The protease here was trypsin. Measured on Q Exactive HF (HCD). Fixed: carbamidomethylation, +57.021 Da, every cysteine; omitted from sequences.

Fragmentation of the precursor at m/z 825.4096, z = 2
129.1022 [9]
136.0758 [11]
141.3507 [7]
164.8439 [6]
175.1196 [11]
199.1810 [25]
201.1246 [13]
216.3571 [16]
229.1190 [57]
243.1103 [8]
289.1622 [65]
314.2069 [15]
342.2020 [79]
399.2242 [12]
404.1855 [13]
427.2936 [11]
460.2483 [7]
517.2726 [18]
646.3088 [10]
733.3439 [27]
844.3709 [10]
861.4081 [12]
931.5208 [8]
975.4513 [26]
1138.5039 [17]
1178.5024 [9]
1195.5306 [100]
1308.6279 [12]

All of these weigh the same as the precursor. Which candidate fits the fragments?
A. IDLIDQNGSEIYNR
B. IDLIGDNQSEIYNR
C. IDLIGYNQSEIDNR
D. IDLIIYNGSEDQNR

Answer C: IDLIGYNQSEIDNR. Count of matched b and y ions: 6 for A, 7 for B, 13 for C and 6 for D.

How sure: confident
Assigned peaks:
136.0758 → immonium Y
175.1196 → y(1)
201.1246 → a(2)
229.1190 → b(2)
243.1103 → internal NQ
289.1622 → y(2)
314.2069 → a(3)
342.2020 → b(3)
399.2242 → internal DLIG
404.1855 → y(3)
517.2726 → y(4)
646.3088 → y(5)
733.3439 → y(6)
844.3709 → y(7)-17
861.4081 → y(7)
975.4513 → y(8)
1138.5039 → y(9)
1178.5024 → y(10)-17
1195.5306 → y(10)
1308.6279 → y(11)